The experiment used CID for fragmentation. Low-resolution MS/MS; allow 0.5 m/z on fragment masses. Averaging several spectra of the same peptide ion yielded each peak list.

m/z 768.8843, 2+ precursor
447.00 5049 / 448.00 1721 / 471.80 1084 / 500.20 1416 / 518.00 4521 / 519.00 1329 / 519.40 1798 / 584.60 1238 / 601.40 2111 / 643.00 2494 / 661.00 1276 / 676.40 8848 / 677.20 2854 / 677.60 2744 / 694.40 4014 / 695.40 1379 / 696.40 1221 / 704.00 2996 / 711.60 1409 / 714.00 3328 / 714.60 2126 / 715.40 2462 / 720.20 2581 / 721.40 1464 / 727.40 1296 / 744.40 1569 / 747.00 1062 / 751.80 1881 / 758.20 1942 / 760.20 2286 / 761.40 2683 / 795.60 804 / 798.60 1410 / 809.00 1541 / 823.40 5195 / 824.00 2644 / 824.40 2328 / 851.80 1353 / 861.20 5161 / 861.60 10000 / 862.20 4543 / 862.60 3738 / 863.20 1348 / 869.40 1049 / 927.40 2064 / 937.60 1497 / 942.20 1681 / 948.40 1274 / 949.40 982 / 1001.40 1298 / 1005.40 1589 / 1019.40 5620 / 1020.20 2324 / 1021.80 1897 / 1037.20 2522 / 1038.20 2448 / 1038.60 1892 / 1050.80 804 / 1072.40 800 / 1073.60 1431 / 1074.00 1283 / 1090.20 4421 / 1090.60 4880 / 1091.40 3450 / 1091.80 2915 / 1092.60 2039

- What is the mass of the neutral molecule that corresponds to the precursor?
  The expression (m/z − 1.00728) × 2 evaluates to 1535.754 Da.

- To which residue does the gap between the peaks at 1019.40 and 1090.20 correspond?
  Between the peaks lies a gap of 70.80, matching alanine (A), for which the residue mass is 71.04.

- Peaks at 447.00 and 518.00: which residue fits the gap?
  For a gap of 71.00, the match is alanine (A), with residue mass 71.04.

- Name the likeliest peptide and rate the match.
  IDGDVTLFSAAPSMI [0.99]

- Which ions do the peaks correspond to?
  y4 at 447.00, y5 at 518.00, y7 at 676.40, y8 at 823.40, y10 at 1037.20, b7 at 714.00, b8 at 861.20, b9 at 948.40, b10 at 1019.40, b11 at 1090.20, b11-H2O at 1072.40, y4 isotope at 448.00, y5 isotope at 519.00, b9 isotope at 949.40